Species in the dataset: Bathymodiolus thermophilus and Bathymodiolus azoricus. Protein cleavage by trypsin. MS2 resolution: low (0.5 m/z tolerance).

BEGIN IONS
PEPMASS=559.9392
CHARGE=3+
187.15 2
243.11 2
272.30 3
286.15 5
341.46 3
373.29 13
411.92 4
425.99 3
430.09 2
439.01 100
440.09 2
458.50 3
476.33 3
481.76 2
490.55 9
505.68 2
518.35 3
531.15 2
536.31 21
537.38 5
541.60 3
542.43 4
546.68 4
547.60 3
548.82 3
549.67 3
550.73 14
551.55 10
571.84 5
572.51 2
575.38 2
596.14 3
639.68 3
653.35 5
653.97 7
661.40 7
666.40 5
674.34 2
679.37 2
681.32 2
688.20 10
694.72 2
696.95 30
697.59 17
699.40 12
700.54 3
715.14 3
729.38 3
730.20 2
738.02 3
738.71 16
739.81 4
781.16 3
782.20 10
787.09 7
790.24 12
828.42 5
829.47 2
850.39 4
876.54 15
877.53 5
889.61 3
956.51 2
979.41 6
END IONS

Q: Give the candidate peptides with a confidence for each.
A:
1. VWNEHLAEYYTPR: confident

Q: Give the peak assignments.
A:
y2	272.30
b2	286.15
y3	373.29
b8++	490.55
y4	536.31
y4 isotope	537.38
b9++	571.84
y9++	575.38
b10++	653.35
b5	666.40
y11++	696.95
y5	699.40
y5 isotope	700.54
y12++	790.24
y6	828.42
y6 isotope	829.47
b7	850.39
b8	979.41

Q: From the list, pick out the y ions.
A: y2, y3, y4, y5, y6, y9, y11 and y12.

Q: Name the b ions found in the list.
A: b2, b5, b7, b8, b9 and b10.

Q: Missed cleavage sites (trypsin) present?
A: None.